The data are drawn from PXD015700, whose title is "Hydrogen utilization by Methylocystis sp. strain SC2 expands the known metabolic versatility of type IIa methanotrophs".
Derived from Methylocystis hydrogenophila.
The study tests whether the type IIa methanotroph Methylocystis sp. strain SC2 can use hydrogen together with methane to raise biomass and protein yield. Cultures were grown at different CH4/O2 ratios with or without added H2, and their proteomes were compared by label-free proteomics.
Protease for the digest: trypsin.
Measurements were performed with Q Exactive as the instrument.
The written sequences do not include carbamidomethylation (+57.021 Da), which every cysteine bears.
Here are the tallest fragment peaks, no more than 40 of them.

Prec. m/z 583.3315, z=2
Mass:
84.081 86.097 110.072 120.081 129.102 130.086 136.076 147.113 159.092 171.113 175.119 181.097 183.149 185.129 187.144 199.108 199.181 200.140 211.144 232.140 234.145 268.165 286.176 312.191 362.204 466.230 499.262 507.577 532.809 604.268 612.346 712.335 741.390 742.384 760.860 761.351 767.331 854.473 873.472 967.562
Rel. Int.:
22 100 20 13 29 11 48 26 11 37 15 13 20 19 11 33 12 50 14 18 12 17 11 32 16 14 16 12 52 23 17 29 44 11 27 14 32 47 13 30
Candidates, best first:
* TPLIELHGASK 99%
Chemical formula: C52H88N14O16; Share of listed intensity explained: 60%; Bonds covered: 9 of 10; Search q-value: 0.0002; From protein: Cysteine synthase A (EHO51_06655, A0A3G8M3C0); Stretches of unproven order: G8-A9
Assigned peaks:
84.081: immonium K-NH3
86.097: immonium L/I
110.072: immonium H
129.102: y1-H2O+
130.086: y1-NH3+
147.113: y1+
171.113: a2+
181.097: b2-H2O+
183.149: internal PL-CO
199.108: b2+
211.144: internal PL
234.145: y2+
312.191: b3+
362.204: y4+
499.262: y5+
532.809: y10++
612.346: y6+
741.390: y7+
854.473: y8+
967.562: y9+